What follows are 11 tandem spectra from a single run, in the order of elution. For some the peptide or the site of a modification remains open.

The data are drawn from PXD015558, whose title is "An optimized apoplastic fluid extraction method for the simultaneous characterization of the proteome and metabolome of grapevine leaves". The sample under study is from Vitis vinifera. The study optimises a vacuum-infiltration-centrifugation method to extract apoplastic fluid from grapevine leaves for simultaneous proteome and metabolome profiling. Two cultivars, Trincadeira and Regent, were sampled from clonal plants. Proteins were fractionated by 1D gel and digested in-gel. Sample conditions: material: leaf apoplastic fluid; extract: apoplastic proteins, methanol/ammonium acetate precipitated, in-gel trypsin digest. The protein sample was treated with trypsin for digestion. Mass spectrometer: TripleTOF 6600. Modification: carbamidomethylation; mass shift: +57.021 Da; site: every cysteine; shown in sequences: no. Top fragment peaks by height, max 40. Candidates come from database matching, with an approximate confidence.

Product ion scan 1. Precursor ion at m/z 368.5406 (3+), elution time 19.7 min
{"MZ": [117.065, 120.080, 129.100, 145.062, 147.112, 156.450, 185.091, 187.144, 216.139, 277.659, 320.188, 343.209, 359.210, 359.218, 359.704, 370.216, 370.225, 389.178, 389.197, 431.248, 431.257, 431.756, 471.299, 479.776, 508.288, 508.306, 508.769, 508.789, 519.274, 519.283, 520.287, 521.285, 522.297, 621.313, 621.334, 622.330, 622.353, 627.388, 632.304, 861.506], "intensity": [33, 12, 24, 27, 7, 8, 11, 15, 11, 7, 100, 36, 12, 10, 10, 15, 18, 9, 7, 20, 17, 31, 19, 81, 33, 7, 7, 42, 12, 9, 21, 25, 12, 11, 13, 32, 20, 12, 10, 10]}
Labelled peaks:
117.065  a2
120.080  Imm-F
145.062  b2
320.188  y9^3
343.209  y3
389.178  int GPSF
431.248  y8^2
431.756  y8^2 13C
471.299  y4
479.776  y9^2
508.288  y10^2
508.789  y10^2 13C
627.388  y6
632.304  b7
861.506  y8
Top hit: SGPSFGVKPAR as its M+1 isotope
Confidence: near certain

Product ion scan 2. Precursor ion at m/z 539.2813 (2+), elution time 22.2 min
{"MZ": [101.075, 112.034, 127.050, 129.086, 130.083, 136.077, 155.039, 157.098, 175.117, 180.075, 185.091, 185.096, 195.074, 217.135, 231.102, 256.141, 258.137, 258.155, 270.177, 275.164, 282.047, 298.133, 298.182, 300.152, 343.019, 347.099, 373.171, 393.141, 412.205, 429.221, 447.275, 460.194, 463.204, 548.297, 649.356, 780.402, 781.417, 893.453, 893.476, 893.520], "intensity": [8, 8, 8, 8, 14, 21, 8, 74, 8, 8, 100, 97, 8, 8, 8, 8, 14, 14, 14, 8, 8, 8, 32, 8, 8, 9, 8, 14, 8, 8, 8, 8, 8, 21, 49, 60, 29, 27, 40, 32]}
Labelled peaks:
130.083  y1-17
157.098  a2
185.091  b2
258.137  y2-17
270.177  a3
275.164  y2
298.182  b3
429.221  b4
548.297  y5
649.356  y6
780.402  y7
781.417  y7 13C
893.476  y8
Top hit: (+26)-SAIMTTATQK
Confidence: likely

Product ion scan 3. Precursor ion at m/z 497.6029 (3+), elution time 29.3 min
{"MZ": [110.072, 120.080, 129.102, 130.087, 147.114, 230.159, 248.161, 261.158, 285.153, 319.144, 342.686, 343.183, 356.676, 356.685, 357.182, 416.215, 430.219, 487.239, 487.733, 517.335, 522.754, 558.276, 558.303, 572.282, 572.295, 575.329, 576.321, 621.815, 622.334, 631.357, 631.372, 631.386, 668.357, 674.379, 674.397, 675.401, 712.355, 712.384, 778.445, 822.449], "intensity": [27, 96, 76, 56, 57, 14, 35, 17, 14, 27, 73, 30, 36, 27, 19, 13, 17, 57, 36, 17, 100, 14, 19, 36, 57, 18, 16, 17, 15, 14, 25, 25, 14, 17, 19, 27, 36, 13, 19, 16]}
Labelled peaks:
110.072  Imm-H
120.080  Imm-F
129.102  a2
130.087  y1-17
147.114  y1
248.161  y2
285.153  int NAV
356.676  b6^2
357.182  b6^2 13C
430.219  b7^2
487.239  b8^2
487.733  b8^2 13C
517.335  y5
522.754  b9^2
558.276  b5-17
572.282  b10^2
621.815  b11^2
631.372  y6
712.355  b6
778.445  y7
Top hit: GVDRFHFNAVVTK as its M+1 isotope
Confidence: near certain

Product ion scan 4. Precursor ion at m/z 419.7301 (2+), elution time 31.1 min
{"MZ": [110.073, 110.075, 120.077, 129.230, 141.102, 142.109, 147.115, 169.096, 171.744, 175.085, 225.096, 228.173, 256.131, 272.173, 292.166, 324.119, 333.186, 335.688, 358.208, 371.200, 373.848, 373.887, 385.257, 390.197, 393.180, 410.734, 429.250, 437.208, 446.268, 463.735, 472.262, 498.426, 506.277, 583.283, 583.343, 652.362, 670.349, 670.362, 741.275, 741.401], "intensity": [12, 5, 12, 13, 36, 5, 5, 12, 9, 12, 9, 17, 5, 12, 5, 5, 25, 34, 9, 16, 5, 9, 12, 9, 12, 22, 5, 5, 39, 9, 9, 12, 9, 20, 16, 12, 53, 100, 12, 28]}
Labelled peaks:
110.073  Imm-H
141.102  a2
142.109  a2 13C
169.096  b2
225.096  int SH
256.131  b3
292.166  y5^2
333.186  y3
335.688  y6^2
371.200  y7^2
393.180  b4
410.734  precursor-18^2
429.250  y4-17
446.268  y4
506.277  b5
583.343  y5
652.362  y6-18
670.362  y6
741.401  y7
Top hit: PASHLSAR
Confidence: near certain

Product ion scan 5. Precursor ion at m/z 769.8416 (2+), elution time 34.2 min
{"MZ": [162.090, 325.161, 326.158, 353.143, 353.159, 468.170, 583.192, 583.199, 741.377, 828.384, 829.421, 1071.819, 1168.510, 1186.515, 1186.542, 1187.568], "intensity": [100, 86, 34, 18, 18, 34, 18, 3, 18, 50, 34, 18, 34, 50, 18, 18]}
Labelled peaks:
162.090  a1
325.161  a2
353.143  b2
468.170  b3
583.199  b4
741.377  y7
828.384  y8
1168.510  y11-18
1186.515  y11
Top hit: (+26)-YYDDQSGYSSSIK
Confidence: long shot

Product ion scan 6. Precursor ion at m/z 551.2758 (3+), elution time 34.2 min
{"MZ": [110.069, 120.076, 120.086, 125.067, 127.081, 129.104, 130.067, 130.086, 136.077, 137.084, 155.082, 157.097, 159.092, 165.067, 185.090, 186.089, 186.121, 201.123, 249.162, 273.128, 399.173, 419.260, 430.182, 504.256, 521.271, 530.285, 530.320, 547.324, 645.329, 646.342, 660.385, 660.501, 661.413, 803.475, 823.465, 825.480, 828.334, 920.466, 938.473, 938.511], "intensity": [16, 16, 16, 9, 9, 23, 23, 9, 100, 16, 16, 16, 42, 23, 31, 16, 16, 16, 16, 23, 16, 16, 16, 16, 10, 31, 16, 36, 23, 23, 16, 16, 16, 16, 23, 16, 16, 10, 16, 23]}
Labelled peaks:
129.104  y1-18
130.086  y1-17
136.077  Imm-Y
155.082  b2
159.092  Imm-W
186.121  int GK
201.123  y4-18^2
399.173  int PWD
419.260  y4
430.182  b4
530.285  y5-17
547.324  y5
660.385  y6
823.465  y7
828.334  b7
920.466  y8-18
938.511  y8
Top hit: GPM(ox)QPWDYIQSGKK as its M+1 isotope
Confidence: very likely

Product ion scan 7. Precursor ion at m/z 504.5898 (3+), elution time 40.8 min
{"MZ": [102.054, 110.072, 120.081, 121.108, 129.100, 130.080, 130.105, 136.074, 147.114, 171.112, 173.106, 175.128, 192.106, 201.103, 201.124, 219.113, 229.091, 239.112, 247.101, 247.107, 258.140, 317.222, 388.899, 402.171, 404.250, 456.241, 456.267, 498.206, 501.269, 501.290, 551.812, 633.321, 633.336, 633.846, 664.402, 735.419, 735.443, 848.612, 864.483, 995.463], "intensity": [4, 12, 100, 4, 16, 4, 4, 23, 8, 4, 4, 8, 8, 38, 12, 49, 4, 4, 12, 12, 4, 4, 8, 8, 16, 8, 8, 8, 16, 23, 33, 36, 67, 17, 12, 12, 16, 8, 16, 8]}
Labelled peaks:
102.054  Imm-E
110.072  Imm-H
120.081  Imm-F
129.100  y1-18
130.105  y1-18 13C
136.074  Imm-Y
147.114  y1
171.112  int AV
201.124  int IS
219.113  a2
229.091  b2-18
239.112  int TH
247.107  b2
317.222  y3
404.250  y4
498.206  b8^2
501.269  y9^2
551.812  y10^2
633.336  y11^2
633.846  y11^2 13C
664.402  y6
735.443  y7
864.483  y8
995.463  b8
Top hit: (ac)-GFYTHEAFISAVK
Confidence: likely

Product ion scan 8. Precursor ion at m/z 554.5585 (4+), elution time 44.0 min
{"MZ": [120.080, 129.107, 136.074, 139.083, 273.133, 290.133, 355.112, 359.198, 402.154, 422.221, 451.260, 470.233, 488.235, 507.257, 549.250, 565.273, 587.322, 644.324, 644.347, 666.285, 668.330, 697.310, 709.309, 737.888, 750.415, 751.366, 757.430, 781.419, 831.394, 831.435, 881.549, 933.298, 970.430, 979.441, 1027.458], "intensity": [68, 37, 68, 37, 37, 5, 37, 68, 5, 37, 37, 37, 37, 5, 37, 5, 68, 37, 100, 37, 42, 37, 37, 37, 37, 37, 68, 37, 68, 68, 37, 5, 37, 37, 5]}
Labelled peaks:
129.107  b2^2
136.074  Imm-Y
359.198  y3
451.260  b4-18
470.233  y4-18
488.235  y4
587.322  y5
644.347  y6
757.430  y7
Top hit: KKPDPAIYTLAASTLGVEPSR as its M+1 isotope
Confidence: very likely

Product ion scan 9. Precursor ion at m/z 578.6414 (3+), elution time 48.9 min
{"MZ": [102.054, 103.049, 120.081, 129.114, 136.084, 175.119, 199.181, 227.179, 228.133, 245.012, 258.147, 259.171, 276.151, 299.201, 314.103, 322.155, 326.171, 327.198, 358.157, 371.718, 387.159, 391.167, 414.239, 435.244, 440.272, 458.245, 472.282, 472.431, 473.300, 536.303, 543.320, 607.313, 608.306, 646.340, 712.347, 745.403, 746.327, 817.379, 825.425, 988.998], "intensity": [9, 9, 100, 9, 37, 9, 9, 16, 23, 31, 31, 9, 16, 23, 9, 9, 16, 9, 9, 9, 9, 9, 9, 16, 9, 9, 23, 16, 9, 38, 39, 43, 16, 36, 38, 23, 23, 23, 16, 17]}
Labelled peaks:
102.054  Imm-E
199.181  a2
227.179  b2
258.147  y2-18
276.151  y2
326.171  int PDL
358.157  int IDE
391.167  y3
608.306  y11-18^2
646.340  y6
712.347  b7
745.403  y7
825.425  b8
Top hit: ILASDPDLYVAAIDEK as its M+1 isotope
Confidence: very likely

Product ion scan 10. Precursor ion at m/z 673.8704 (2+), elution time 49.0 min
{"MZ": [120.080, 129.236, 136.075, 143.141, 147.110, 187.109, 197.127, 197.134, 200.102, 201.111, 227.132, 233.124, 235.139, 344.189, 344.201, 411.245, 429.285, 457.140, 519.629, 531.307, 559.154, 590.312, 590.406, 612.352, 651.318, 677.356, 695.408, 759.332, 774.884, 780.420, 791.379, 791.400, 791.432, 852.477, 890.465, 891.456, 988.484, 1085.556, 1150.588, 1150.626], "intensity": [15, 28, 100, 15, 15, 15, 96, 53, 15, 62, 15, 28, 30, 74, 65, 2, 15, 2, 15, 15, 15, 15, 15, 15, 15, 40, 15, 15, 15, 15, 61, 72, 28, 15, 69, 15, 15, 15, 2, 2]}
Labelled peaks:
120.080  Imm-F
187.109  int SV
197.127  b2
344.189  y3-17
344.201  b3
590.312  y6
677.356  y7
791.400  y8
890.465  y9
891.456  y9 13C
1085.556  b11
1150.626  y11
Top hit: (+26)-IGFLVNSAASVSR
Confidence: likely

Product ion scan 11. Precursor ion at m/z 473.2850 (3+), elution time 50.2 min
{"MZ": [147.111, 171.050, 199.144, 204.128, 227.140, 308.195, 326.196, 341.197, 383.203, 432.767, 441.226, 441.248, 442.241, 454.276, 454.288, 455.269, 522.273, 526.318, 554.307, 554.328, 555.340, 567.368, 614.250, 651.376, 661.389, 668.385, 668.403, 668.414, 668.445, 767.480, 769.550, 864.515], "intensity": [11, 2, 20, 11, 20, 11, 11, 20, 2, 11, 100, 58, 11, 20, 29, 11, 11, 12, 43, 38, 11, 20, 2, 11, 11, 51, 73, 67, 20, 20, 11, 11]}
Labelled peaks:
147.111  y1
199.144  a2
204.128  y2
227.140  b2
308.195  b3-18
326.196  b3
341.197  y3
432.767  y8^2
441.226  b4
454.276  y4
526.318  a5
554.328  b5
555.340  b5 13C
567.368  y5
651.376  b6
668.414  y6
767.480  y7
864.515  y8
Top hit: (+26)-VTVDIPVTLIHGK
Confidence: very likely